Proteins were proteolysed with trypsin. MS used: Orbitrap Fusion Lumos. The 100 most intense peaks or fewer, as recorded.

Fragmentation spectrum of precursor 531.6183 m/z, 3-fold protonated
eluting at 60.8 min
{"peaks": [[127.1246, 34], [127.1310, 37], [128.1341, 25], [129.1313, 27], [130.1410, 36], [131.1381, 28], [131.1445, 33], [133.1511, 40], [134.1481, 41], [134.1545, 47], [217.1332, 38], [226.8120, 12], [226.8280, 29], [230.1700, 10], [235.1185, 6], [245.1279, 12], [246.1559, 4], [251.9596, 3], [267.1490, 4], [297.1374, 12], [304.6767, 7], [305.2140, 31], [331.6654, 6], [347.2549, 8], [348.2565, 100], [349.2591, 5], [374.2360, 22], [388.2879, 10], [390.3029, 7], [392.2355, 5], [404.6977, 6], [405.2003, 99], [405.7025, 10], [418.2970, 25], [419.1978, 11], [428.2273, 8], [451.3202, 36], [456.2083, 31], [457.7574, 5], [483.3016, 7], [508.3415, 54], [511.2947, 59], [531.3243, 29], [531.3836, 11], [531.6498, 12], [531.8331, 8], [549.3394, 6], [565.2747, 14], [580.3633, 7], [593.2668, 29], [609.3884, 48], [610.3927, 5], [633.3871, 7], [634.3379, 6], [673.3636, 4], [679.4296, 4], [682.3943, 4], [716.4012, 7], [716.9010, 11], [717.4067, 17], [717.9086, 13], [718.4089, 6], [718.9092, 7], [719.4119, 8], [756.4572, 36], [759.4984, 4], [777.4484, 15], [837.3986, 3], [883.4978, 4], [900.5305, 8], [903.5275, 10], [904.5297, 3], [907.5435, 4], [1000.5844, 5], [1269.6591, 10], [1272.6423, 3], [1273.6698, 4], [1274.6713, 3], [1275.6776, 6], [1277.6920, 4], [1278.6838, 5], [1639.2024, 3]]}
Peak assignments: 451.3202 is y1+, 508.3415 is y2+, 609.3884 is y3+, 756.4572 is y4+, 903.5275 is y5+, 1000.5844 is y6+, 456.2083 is b1+, 593.2668 is b2+, 297.1374 is b2++, 419.1978 is b4++, 565.2747 is a2+, 305.2140 is whole tag, 127.1246 is reporter, 127.1310 is reporter, 128.1341 is reporter, 129.1313 is reporter, 130.1410 is reporter, 131.1381 is reporter, 131.1445 is reporter, 133.1511 is reporter, 134.1481 is reporter, 134.1545 is reporter, 610.3927 is y3+ iso1, 904.5297 is y5+ iso1
Best candidate: [TMTpro]-C[Trioxidation]HPFFTGK[TMTpro], probability 90%
Mods: a TMTpro tag on the N-terminus, trioxidation on C1 and a TMTpro tag on K8; Chemical formula: C60[13C]14H111N13[15N]4O19S; Precursor error: +1.1 ppm; Order taken from the database: none